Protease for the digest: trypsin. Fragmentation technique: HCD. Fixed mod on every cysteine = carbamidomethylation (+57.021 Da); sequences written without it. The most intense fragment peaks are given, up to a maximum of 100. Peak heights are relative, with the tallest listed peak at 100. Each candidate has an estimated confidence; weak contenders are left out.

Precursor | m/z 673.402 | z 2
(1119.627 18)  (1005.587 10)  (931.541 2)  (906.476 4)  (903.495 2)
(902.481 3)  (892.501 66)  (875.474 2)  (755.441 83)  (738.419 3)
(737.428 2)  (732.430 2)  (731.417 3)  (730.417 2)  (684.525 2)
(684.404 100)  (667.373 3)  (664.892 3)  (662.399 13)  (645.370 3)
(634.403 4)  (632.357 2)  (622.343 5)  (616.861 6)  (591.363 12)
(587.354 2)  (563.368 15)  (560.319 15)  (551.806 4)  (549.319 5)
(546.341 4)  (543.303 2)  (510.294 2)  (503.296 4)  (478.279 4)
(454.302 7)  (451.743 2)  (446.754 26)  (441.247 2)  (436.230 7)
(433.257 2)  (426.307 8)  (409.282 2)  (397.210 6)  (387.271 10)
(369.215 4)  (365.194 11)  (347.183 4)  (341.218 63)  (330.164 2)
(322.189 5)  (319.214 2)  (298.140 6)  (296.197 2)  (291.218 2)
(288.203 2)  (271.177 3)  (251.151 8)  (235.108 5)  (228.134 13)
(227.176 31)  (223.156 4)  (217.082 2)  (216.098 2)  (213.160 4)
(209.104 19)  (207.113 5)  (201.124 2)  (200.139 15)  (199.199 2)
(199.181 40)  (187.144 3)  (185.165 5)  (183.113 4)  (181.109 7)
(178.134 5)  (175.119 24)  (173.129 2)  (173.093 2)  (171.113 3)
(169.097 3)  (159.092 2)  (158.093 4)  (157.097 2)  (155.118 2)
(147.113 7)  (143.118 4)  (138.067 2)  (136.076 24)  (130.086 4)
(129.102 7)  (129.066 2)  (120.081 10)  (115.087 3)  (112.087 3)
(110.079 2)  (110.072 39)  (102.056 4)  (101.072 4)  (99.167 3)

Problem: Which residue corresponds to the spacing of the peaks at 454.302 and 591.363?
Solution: Delta = 137.061; match: histidine (H) (residue mass 137.059).

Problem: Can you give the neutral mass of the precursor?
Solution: 1344.789 Da = 2 × (m/z − 1.00728).

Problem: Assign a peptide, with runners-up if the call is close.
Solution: LINLHAPAEVLR, near certain, 99%

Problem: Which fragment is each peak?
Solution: y6 684.404; y7 755.441; y8 892.501; b3 341.218; a2 199.181; imm. H 110.072; b2 227.176; y8++ 446.754; y1 175.119; internal-HA 209.104; y10 1119.627; a5 563.368; y10++ 560.319; internal-IN-CO 200.139; internal-IN 228.134; b6 662.399; b5 591.363; internal-NLH 365.194; y9 1005.587; y3 387.271; a4 426.307; internal-LH 251.151; b4 454.302; internal-NLHA 436.230; internal-HA-CO 181.109; internal-PAEV 397.210; y11++ 616.861; internal-PAE 298.140; internal-LHA 322.189; internal-VL-CO 185.165; a6 634.403; imm. E 102.056; y9++ 503.296; internal-VL 213.160; internal-INLH 478.279; y1-NH3 158.093; internal-LH-CO 223.156; y7-H2O++ 369.215; y10-NH3++ 551.806; prec-NH3++ 664.892; y2-NH3 271.177; y7-NH3 738.419; internal-AP 169.097; imm. R-NH3 112.087; y6-NH3 667.373; b6-NH3 645.370; y2 288.203; y8-NH3 875.474; internal-PAEVL 510.294; y7-H2O 737.428; y5 587.354

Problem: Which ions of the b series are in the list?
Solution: b2, b3, b4, b5 and b6.

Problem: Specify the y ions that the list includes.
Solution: y1, y2, y3, y5, y6, y7, y8, y9, y10 and y11.

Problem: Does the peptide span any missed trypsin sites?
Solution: No missed cleavages.

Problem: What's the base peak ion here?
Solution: m/z 684.404, ion y6, the last 6 residues (PAEVLR), charge 1+.